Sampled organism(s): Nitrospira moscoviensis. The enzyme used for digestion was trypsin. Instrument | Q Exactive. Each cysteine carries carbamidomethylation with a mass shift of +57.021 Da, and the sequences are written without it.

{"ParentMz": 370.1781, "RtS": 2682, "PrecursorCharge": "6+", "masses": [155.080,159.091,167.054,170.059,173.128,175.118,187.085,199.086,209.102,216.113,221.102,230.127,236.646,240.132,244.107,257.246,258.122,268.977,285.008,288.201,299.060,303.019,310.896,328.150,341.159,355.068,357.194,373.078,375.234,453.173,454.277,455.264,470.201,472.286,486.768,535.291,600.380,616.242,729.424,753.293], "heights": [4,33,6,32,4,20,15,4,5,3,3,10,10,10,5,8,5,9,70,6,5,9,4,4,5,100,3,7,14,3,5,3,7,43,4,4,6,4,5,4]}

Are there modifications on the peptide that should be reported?
None.

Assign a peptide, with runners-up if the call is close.
AWYDEHAHHPGWEKPSLR, 0.99

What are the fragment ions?
y4: 472.286
imm W: 159.091
y1: 175.118
y3: 375.234
y4^2: 236.646
a2: 230.127
int. PGWE: 470.201
y2: 288.201
y5: 600.380
y6: 729.424
b2: 258.122
y4-H2O: 454.277
int. PGW: 341.159
y9^2: 535.291
y8^2: 486.768
y9^3: 357.194
y4-NH3: 455.264
int. DEHA: 453.173

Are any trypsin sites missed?
It has none.

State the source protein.
Nitrogen regulatory protein P-II (NITMOv2_3722, A0A0K2GGY9), residues 74 to 91.

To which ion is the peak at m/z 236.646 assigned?
The ion y4^2 gives the peak at m/z 236.646; it corresponds to the last 4 residues (PSLR), charge 2+.